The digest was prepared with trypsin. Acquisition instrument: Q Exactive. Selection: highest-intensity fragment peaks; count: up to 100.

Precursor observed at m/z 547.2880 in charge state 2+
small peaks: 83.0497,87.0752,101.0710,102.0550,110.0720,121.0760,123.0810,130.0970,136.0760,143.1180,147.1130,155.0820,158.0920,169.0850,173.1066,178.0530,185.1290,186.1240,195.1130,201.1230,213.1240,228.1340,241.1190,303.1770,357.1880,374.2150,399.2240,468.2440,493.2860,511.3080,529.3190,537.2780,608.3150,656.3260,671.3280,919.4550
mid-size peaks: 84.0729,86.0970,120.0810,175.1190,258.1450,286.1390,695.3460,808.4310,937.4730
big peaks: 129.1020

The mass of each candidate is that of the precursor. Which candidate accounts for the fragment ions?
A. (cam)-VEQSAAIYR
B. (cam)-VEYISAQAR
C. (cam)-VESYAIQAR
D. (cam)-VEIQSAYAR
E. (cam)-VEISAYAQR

Answer: E

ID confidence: fairly high
Assigned peaks:
175.1190  y1
303.1770  y2
374.2150  y3
537.2780  y4
608.3150  y5
695.3460  y6
808.4310  y7
937.4730  y8
286.1390  b2
399.2240  b3
919.4550  b8
158.0920  y1-NH3
357.1880  y3-NH3
468.2440  b4-H2O
129.1020  a1
258.1450  a2
201.1230  int. IS
86.0970  Imm-L/I
101.0710  Imm-Q
102.0550  Imm-E
136.0760  Imm-Y